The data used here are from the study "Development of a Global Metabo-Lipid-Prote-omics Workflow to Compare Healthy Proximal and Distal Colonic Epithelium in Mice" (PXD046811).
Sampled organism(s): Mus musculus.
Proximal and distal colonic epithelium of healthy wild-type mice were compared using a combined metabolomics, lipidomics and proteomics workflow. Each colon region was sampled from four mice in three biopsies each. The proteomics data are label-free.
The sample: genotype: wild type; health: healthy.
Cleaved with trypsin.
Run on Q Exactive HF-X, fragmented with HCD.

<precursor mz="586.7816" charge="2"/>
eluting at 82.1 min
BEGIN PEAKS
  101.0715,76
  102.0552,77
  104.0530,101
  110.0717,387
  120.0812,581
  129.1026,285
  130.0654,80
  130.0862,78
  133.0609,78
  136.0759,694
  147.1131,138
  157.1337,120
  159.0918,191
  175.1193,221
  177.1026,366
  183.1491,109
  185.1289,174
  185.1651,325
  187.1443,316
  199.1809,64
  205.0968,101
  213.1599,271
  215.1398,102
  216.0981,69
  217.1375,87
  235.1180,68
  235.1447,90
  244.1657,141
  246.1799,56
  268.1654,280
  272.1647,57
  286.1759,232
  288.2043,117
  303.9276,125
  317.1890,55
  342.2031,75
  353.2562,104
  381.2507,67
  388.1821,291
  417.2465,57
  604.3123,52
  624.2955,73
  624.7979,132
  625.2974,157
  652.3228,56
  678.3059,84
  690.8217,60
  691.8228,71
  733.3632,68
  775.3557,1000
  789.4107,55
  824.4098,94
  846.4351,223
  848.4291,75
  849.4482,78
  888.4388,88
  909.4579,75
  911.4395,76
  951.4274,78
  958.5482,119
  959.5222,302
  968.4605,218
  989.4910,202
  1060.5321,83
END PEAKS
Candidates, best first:
1. GFGSFRFPSGN	70%
Precursor neutral mass: 1171.549 Da
Peak labels: 133.06 y1, 824.41 y7, 911.44 y8, 968.46 y9, 205.10 b2, 652.32 b6, 951.43 y9-NH3, 177.10 a2, 120.08 imm(F)